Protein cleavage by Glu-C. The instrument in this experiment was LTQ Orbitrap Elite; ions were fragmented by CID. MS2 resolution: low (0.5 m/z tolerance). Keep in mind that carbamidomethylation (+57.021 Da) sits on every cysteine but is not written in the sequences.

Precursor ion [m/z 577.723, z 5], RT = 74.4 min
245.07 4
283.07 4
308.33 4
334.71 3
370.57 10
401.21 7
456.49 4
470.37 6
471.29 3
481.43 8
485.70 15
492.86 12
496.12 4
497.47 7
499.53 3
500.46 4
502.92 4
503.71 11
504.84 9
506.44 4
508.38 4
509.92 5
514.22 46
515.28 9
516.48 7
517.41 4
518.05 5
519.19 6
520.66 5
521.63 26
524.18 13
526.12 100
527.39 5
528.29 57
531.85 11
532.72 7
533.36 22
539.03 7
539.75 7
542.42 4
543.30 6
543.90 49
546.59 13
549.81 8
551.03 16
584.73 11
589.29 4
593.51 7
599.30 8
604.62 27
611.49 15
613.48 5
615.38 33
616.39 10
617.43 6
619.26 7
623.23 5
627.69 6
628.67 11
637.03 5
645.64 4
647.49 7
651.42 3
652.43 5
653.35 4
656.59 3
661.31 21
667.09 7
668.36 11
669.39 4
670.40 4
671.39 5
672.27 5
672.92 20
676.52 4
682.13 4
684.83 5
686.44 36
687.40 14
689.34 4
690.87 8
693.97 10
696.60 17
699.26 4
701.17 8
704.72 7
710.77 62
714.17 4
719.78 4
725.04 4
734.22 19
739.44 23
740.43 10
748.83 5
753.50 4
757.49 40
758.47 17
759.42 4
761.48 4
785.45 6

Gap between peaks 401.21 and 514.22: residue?
The gap comes to 113.01. The residue that fits is leucine or isoleucine (L/I), residue mass 113.08.

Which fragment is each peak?
245.07 (y2), 401.21 (y3), 514.22 (y4), 615.38 (y5), 686.44 (y6), 757.49 (y7), 611.49 (b6), 528.29 (b10++), 739.44 (b7 or y7-H2O), 515.28 (y4 isotope), 616.39 (y5 isotope), 687.40 (y6 isotope), 758.47 (y7 isotope)

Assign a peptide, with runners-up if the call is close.
AARKALQSIDLSNKKVCMIAATLRPE
Est. probability: 0.99

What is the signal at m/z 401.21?
m/z 401.21 is labelled y3, which refers to the last 3 residues (RPE), charge 1+.

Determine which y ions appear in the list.
y2, y3, y4, y5, y6 and y7.

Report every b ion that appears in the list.
b6 and b10.